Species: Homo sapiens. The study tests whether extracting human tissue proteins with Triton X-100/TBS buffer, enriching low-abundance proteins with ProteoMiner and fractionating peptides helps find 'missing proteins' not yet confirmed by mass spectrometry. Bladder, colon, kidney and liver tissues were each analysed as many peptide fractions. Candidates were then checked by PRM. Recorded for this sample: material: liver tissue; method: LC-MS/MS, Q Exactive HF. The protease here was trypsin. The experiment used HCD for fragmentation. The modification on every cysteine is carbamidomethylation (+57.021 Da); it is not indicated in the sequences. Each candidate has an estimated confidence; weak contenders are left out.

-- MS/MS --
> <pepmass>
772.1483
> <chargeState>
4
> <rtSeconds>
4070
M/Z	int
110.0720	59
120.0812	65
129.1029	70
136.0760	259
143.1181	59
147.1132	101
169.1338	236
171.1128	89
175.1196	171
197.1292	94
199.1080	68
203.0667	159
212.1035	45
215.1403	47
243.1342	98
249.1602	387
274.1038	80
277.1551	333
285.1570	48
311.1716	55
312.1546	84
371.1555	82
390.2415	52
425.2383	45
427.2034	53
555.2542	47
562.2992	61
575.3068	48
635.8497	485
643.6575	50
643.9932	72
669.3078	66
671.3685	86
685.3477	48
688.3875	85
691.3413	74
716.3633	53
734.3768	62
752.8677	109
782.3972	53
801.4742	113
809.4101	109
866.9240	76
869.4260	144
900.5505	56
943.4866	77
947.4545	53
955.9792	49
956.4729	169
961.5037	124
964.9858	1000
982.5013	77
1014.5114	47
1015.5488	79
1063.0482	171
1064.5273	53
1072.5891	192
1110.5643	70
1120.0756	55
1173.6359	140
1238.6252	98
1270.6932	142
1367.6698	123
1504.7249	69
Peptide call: LYLEGTGINPVPVDLHEQQLSLNQHN(deam)R
Est. probability: 90%
Competing matches: nothing close
Modifications: deamidation on N26
Formula: C135H213N39O44
Mass error: +0.4 ppm
Explained intensity: 70%
Backbone bonds with an ion: 19 of 26
Source protein: NAD kinase 2, mitochondrial (NADK2, Q4G0N4)
Protein positions: 224-250
Measured neutral mass: 3084.564 Da
Order not shown by the fragments: L1-Y2, E4-G7, P12-V13, N23-Q24, H25-N26
Matched peaks: 964.9858 [y16++]; 249.1602 [a2]; 277.1551 [b2]; 136.0760 [immonium Y]; 169.1338 [int. PV-CO]; 1063.0482 [y18++]; 175.1196 [y1]; 956.4729 [y16-NH3++]; 869.4260 [y7]; 961.5037 [b9]; 1367.6698 [y11]; 809.4101 [y13++]; 752.8677 [y12++]; 243.1342 [int. LE]; 1238.6252 [y10]; 197.1292 [int. PV]; 171.1128 [int. GI]; 312.1546 [int. PVD]; 943.4866 [b9-H2O]; 982.5013 [y8]; 866.9240 [y14++]; 691.3413 [int. PVDLHE]; 643.9932 [y16+++ iso1]; 1110.5643 [y9]; 1504.7249 [y12]; 669.3078 [y5]; 734.3768 [b7]; 562.2992 [int. PVDLH]; 110.0720 [immonium H]; 143.1181 [int. GI-CO]; 1120.0756 [y19++]; 311.1716 [int. NPV]; 782.3972 [y6]; 716.3633 [b7-H2O]; 427.2034 [y3]; 390.2415 [b3]; 643.6575 [y16+++]; 955.9792 [y16-H2O++]; 285.1570 [int. GIN]; 1014.5114 [y17++]; 215.1403 [int. LE-CO]; 425.2383 [int. PVDL]; 212.1035 [int. NP]